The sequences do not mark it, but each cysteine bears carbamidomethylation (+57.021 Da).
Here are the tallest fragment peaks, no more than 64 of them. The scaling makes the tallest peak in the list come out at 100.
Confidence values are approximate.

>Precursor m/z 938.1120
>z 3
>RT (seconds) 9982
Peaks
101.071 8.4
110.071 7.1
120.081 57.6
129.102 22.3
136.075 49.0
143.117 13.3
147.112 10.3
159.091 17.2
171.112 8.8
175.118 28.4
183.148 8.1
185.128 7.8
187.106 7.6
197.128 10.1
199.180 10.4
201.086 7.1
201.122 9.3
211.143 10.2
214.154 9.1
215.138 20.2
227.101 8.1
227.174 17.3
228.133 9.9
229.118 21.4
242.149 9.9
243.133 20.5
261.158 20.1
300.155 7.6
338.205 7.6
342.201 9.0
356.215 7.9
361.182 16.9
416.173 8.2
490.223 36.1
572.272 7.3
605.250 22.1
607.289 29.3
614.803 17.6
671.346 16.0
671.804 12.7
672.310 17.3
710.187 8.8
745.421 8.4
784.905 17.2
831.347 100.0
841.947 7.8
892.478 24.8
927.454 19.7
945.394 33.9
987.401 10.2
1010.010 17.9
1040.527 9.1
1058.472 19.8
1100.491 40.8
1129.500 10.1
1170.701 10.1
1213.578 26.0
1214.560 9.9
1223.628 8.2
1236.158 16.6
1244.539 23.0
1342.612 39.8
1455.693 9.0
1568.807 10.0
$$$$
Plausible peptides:
- VGPTMEEDELIQLIDALNPEN[+0.9840]EEGR | 99%
PTMs: deamidation on N21 | Calculated mass: 2811.3120 Da | Explained intensity: 38% | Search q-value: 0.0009 | Measured neutral mass: 2811.314 Da | Residues whose order the peaks leave open: V1-I11, P19-E20, E23-G24
Peak labels: 101.07 -> imm. Q | 129.10 -> a2+ | 175.12 -> y1+ | 300.16 -> internal-IDA | 338.21 -> internal-ELI-H2O | 342.20 -> internal-LID | 356.22 -> internal-ELI | 361.18 -> y3+ | 416.17 -> y7++ | 490.22 -> y4+ | 605.25 -> y5+ | 831.35 -> y7+ | 945.39 -> y8+ | 1058.47 -> y9+ | 1129.50 -> y10+ | 1214.56 -> b11+ | 1244.54 -> y11+ | 1342.61 -> b12+ | 1455.69 -> b13+ | 1568.81 -> b14+

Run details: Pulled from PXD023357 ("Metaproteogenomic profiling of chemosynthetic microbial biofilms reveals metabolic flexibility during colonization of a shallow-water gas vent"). Sample details: organism: microbial mat metagenome (Epsilon- and Gammaproteobacteria); material: filamentous microbial biofilm; setting: shallow-water marine gas vent, about 3 m depth; extract: total protein, Laemmli buffer and urea, in-gel trypsin digest; method: label-free nanoLC-MS/MS, C18, Q Exactive HF, data-dependent acquisition. The digest was prepared with trypsin.